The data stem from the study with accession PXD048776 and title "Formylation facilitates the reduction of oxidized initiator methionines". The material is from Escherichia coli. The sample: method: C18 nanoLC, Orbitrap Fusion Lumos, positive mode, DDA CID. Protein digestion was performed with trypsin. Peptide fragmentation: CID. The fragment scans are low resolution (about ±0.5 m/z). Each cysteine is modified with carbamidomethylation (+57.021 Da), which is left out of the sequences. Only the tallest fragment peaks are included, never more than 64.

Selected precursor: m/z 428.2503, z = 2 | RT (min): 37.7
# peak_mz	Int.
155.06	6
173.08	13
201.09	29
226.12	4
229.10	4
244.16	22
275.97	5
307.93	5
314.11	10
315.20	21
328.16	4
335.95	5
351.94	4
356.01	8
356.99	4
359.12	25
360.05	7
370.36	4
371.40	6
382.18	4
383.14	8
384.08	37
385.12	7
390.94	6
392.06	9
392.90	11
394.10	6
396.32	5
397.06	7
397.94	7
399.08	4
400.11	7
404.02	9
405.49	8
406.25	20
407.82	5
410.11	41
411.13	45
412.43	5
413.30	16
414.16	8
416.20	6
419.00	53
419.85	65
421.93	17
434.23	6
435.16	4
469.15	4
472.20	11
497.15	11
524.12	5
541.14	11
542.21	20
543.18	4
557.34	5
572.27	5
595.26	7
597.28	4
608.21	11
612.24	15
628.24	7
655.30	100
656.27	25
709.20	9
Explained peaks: 173.08 (a2); 201.09 (b2); 226.12 (y2-H2O); 244.16 (y2); 314.11 (b3); 315.20 (y3); 392.90 (y7^2); 410.11 (b4-H2O); 411.13 (b4-NH3 or y4-NH3); 419.00 (p-H2O^2); 541.14 (b5); 542.21 (y5); 543.18 (y5 M+1); 595.26 (b6-NH3); 612.24 (b6); 655.30 (y6); 656.27 (y6 M+1); 709.20 (b7)
Interpretation: AELNIAPK, near certain
Modified residues: none; Calculated mass: 854.4862 Da; Intensity explained: 51%; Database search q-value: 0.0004; Species: Escherichia coli; Order not shown by the fragments: N4-I5